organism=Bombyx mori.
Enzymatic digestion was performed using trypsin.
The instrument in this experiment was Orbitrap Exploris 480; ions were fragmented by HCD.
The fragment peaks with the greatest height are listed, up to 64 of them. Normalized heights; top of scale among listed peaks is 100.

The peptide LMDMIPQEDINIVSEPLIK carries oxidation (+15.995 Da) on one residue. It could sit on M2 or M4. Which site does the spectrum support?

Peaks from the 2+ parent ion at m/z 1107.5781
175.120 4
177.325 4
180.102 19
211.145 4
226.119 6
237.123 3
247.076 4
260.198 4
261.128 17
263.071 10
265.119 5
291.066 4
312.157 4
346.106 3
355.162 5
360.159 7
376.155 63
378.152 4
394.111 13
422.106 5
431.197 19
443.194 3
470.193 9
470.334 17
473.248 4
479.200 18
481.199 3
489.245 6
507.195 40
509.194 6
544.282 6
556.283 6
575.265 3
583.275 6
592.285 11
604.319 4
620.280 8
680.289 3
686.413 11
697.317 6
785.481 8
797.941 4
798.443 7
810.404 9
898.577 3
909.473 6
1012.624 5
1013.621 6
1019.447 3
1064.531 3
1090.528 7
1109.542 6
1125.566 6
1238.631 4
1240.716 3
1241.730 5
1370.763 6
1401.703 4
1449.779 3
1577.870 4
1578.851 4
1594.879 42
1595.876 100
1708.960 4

The evidence from b2 at 261.128 and b3 at 376.155 fits M2 and not M4. The site is M2, and the peptide is written LM[+15.9949]DMIPQEDINIVSEPLIK.

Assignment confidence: very strong, 98%
Annotation:
y2	260.198
b2	261.128
b3-CH4SO	312.157
internal PQE	355.162
internal DMI	360.159
b3	376.155
internal M[+15.9949]DM	394.111
b4-CH4SO	443.194
internal PQED	470.193
y4	470.334
a4	479.200
b4	507.195
b5-CH4SO	556.283
internal PQEDI	583.275
a5	592.285
b5	620.280
y6	686.413
internal PQEDIN	697.317
y7	785.481
y14(2+)	797.941
y11	1240.716
y14	1594.879